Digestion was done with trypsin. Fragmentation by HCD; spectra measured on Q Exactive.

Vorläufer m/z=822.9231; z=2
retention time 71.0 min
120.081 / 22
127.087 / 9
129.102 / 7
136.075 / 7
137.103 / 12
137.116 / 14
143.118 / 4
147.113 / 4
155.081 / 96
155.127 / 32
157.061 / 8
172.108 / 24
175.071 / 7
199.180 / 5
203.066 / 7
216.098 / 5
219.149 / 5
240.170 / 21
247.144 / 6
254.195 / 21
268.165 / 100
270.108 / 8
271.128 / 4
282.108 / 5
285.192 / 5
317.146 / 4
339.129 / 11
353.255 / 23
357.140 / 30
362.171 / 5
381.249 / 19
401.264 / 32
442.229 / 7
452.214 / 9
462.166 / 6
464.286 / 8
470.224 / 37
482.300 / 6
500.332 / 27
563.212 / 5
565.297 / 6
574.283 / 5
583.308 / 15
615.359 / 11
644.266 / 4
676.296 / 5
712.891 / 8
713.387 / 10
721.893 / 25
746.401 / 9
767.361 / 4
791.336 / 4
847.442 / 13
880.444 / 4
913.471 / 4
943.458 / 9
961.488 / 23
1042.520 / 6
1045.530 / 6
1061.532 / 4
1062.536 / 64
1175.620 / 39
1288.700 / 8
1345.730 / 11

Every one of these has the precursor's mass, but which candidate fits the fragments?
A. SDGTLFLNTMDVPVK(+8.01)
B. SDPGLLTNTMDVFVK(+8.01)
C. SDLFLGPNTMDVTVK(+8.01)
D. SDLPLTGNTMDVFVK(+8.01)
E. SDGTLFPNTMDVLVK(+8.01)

The answer is SDPGLLTNTMDVFVK(+8.01), option B. Matching b and y ions: 4 for A, 17 for B, 4 for C, 10 for D and 4 for E.

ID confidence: confident, 99%
Ions assigned:
120.081 imm(F)
127.087 int(PG-CO)
137.116 y1-H2O+
155.081 int(PG)
155.127 y1+
175.071 a2+
203.066 b2+
216.098 int(TN)
219.149 int(VF-CO)
247.144 int(VF)
254.195 y2+
268.165 int(PGL)
270.108 int(DPG)
282.108 b3-H2O+
317.146 int(TNT)
339.129 b4-H2O+
357.140 b4+
362.171 int(DVF)
381.249 int(PGLL)
401.264 y3+
442.229 a5+
452.214 b5-H2O+
462.166 int(NTMD)
470.224 b5+
482.300 int(PGLLT)
500.332 y4+
565.297 b6-H2O+
583.308 b6+
615.359 y5+
712.891 y13-H2O++
713.387 y13-H2O++ isotope
721.893 y13++
746.401 y6+
847.442 y7+
961.488 y8+
1062.536 y9+
1175.620 y10+
1288.700 y11+
1345.730 y12+